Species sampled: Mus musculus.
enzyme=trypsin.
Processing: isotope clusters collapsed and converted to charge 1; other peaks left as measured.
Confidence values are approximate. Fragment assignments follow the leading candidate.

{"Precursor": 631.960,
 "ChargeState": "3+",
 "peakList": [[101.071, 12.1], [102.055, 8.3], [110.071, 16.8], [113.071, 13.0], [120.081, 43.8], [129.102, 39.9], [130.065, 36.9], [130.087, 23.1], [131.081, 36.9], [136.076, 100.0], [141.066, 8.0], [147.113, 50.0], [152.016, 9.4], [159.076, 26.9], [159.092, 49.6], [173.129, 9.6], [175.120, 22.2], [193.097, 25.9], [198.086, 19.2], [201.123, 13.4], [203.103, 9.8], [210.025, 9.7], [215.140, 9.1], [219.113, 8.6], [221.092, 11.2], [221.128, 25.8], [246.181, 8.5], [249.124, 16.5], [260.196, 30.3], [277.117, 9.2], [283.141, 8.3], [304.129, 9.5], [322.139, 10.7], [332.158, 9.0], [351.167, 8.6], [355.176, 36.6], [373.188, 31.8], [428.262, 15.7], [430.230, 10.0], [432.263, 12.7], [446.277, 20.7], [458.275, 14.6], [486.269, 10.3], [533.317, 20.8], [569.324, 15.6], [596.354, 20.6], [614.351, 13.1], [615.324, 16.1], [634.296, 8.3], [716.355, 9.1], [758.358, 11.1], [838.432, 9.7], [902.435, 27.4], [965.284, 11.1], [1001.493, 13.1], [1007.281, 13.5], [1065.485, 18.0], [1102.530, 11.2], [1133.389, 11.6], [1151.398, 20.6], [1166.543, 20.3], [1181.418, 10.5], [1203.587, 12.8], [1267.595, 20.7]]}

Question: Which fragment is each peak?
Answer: 110.071 H immonium; 120.081 F immonium; 129.102 y1-H2O; 130.087 y1-NH3; 131.081 a2; 136.076 Y immonium; 141.066 b2-H2O; 147.113 y1; 159.076 b2; 159.092 W immonium; 193.097 internal GY-CO; 198.086 b3-H2O; 203.103 internal TT; 221.092 internal GY; 221.128 internal TF-CO; 246.181 y2; 249.124 internal TF; 304.129 internal GYT-H2O; 322.139 internal GYT; 432.263 y3; 569.324 y4; 634.296 y9++; 716.355 y5; 758.358 y11++; 838.432 y6-CH4SO; 902.435 y6; 1001.493 y7-CH4SO; 1166.543 y8; 1203.587 y9-CH4SO; 1267.595 y9

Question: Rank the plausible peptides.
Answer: ASGYTFTTYWM[+15.9949]HWVK 0.99

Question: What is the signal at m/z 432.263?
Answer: m/z 432.263 is y3: the last 3 residues (WVK), charge 1+.

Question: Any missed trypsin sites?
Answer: No.

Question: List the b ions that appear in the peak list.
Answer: b2.

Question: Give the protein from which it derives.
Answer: ScFv 6H8 protein (scFv 6H8, Q7TQM2), residues 24 to 38.